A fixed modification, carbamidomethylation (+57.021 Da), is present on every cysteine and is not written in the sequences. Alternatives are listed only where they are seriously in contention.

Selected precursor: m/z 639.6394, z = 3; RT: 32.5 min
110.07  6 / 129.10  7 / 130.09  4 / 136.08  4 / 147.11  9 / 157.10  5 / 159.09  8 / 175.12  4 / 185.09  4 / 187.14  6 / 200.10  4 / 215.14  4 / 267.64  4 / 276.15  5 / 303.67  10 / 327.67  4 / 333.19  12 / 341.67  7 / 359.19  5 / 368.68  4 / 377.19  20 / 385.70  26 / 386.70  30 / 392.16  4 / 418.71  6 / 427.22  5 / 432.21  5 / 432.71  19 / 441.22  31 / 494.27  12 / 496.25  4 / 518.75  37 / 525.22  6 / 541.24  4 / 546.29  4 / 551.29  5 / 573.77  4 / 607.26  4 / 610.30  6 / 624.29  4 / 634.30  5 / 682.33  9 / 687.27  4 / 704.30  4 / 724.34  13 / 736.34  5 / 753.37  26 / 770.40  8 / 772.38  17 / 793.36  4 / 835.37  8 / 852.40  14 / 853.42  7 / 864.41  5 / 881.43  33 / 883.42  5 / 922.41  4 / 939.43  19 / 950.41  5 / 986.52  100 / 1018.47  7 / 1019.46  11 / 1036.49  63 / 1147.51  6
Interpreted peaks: y1 +K (147.11), y2 +W (333.19), y4 +NY (610.30), y5 +N (724.34), y6 +Q (852.40), y7 +S (939.43), y8 +P (1036.49), y8 2+ (518.75), b4 (494.27), b5 +G (551.29), b5 2+ (276.15), b6 +M (682.33), b6 2+ (341.67), b7 +A (753.37), b7 2+ (377.19), b8 +Q (881.43), b8 2+ (441.22), y1-H2O (129.10), y1-NH3 (130.09), y6-NH3 (835.37), y7-NH3 (922.41), y8-H2O (1018.47), y8-NH3 (1019.46), y9-NH3 (1147.51), y9-H2O 2+ (573.77), b5-NH3 2+ (267.64), b7-NH3 (736.34), b7-NH3 2+ (368.68), b8-NH3 (864.41), b8-H2O 2+ (432.21), b8-NH3 2+ (432.71), internal PS-CO (157.10), internal PS (185.09), internal AQ (200.10), internal NNY (392.16), internal PSQNN (541.24), internal PSQNNY (704.30), Imm-H (110.07), Imm-Y (136.08), Imm-W (159.09)
Sequence: KEVHGMAQPSQNNYWK, 0.99
Modifications: none
Chemical formula: C84H125N25O25S
Theoretical neutral mass: 1915.8999 Da
Measured neutral mass: 1915.896 Da
Residues whose order the peaks leave open: K1-H4, N13-Y14

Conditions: Species of origin: Homo sapiens. Peptide fragmentation: HCD.